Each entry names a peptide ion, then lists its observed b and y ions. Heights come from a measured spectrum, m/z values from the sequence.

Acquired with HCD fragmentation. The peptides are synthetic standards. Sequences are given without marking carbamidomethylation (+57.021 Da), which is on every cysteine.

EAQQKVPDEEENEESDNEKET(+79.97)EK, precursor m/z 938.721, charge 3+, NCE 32
147.11,13 y_1
276.16,20 y_2
329.15,14 b_3
457.20,14 b_4
580.23,15 y_9²⁺
585.30,18 b_5
642.29,10 b_11²⁺
684.37,100 b_6
896.45,8 b_8
929.38,13 b_16²⁺
957.39,10 y_7
1065.90,37 y_17²⁺
1115.43,14 y_18²⁺
1154.53,13 b_10
1159.45,19 y_9
1179.48,20 y_19²⁺
1288.49,16 y_10

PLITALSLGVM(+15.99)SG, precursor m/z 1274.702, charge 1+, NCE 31
211.14,53 b_2
310.11,40 y_3
324.23,45 b_3
425.28,24 b_4
496.31,100 b_5
579.28,16 y_6
609.40,69 b_6
696.43,38 b_7
866.53,28 b_9

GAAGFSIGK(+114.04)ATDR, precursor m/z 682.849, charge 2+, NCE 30
129.07,7 b_2
175.12,10 y_1
200.10,7 b_3
257.12,15 b_4
290.15,5 y_2
381.20,3 y_6²⁺
391.19,8 y_3
404.19,8 b_5
437.74,6 y_7²⁺
462.23,21 y_4
481.26,8 y_8²⁺
491.22,5 b_6
554.79,9 y_9²⁺
583.30,13 y_10²⁺
604.31,2 b_7
618.82,13 y_11²⁺
654.34,6 y_12²⁺
661.33,1 b_8
704.37,15 y_5
761.39,100 y_6
874.47,40 y_7
903.47,5 b_9
961.51,89 y_8
974.51,1 b_10
1108.57,15 y_9
1165.60,17 y_10
1190.58,1 b_12
1236.63,5 y_11

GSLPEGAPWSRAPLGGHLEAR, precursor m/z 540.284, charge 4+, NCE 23
258.14,2 b_3
516.28,5 y_14³⁺
539.96,5 y_15³⁺
558.97,8 y_16³⁺
601.98,7 y_17³⁺
634.33,100 y_18³⁺
672.03,2 y_19³⁺
773.92,7 y_14²⁺
837.94,3 y_16²⁺

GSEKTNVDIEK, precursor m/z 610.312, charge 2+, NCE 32
145.06,10 b_2
147.11,56 y_1
274.10,3 b_3
276.16,43 y_2
359.19,2 y_6²⁺
389.24,32 y_3
402.20,7 b_4
416.20,5 b_8²⁺
473.76,27 y_8²⁺
503.25,13 b_5
504.27,27 y_4
538.29,8 y_9²⁺
581.80,10 y_10²⁺
603.33,15 y_5
617.29,10 b_6
716.36,17 b_7
717.38,33 y_6
818.43,100 y_7
831.38,52 b_8
944.47,15 b_9
946.52,30 y_8
1073.51,8 b_10
1075.56,6 y_9

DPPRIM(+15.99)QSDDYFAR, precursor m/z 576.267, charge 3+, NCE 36
175.12,22 y_1
213.09,13 b_2
246.16,7 y_2
393.22,18 y_3
466.24,3 b_4
556.29,55 y_4
579.32,1 b_5
671.31,36 y_5
709.33,4 y_11²⁺
726.36,100 b_6
757.86,58 y_12²⁺
786.34,22 y_6
873.37,18 y_7
941.45,3 b_8
1001.43,7 y_8